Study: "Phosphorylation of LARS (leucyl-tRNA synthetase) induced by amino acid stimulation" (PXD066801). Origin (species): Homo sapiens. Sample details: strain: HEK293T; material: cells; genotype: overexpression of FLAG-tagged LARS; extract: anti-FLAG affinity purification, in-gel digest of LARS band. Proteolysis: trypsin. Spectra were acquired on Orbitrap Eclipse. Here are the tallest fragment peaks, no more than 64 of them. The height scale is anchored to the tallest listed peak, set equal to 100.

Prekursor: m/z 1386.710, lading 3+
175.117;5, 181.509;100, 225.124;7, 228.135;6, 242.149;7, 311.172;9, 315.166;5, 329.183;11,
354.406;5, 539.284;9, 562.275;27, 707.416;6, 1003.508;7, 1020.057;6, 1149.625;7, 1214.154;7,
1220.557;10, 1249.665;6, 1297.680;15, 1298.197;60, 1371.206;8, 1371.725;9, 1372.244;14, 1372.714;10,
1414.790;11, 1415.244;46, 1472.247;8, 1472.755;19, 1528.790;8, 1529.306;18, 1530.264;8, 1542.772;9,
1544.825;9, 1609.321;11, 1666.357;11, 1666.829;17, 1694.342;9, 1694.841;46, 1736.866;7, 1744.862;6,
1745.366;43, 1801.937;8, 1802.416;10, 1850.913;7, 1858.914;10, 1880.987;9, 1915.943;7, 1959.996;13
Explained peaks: {"y1 +R": 175.117, "y11": 1220.557, "y21²⁺": 1149.625, "y22²⁺ +E": 1214.154, "y23²⁺ +A": 1249.665, "y24²⁺ +P": 1298.197, "y25²⁺ +F": 1371.725, "y26²⁺ +S": 1415.244, "y27²⁺ +D": 1472.755, "y28²⁺ +L": 1529.306, "y29²⁺ +C[Carbamidomethyl]": 1609.321, "y30²⁺ +N": 1666.357, "y31²⁺ +G": 1694.841, "y32²⁺ +T": 1745.366, "y33²⁺ +L": 1801.937, "y34²⁺ +N": 1858.914, "b2 +LQ": 242.149, "b3 +S": 329.183, "y32-NH3²⁺": 1736.866, "b2-NH3": 225.124, "b3-H2O": 311.172, "b5-NH3": 539.284, "LN internal": 228.135, "SLN internal": 315.166}
Matches:
- LQSLNLTGNC[Carbamidomethyl]LDSFPAELFRPGALPLLSELAAADN[Deamidated]C[Carbamidomethyl]LR	outside chance
Measured neutral mass: 4157.108 Da